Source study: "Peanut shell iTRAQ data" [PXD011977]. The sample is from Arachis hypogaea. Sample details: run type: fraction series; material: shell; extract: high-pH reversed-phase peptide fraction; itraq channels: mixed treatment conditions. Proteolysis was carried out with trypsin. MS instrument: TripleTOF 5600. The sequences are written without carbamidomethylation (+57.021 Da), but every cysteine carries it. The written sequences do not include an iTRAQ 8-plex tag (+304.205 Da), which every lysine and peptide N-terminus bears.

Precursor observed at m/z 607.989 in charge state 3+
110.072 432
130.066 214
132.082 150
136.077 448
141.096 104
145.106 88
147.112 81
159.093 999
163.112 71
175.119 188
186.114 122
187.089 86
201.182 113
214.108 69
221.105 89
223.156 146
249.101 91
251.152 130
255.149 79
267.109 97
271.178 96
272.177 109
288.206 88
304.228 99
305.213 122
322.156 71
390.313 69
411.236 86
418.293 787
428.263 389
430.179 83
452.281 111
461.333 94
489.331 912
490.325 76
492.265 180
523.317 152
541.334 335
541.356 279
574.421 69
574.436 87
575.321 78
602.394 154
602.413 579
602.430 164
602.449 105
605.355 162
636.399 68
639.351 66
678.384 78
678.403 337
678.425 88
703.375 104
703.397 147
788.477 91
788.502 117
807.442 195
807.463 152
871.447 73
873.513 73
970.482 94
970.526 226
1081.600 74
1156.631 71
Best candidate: LALWYEHLGM[Oxidation]IR
Reliability: 99%
Formula: C78[13C]7H132N21[15N]O20S | Monoisotopic mass: 1820.9914 Da | Matched intensity: 57% | Cleavages seen: 9 of 11 | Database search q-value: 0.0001 | Precursor neutral mass: 1820.945 Da | Residues the ladder does not order: E6-H7, G9-M10
Labelled peaks: immonium W = 159.093, b2 = 489.331, b1 = 418.293, b3 = 602.413, immonium Y = 136.077, immonium H = 110.072, y4-CH4SO = 428.263, y6-CH4SO = 678.403, y1 = 175.119, y4 = 492.265, y5 = 605.355, internal-HL-CO = 223.156, internal-HL = 251.152, whole tag = 305.213, b4 = 788.502, internal-EH = 267.109, y2-NH3 = 271.178, a2 = 461.333, y2 = 288.206, y7 = 871.447, a3 = 574.421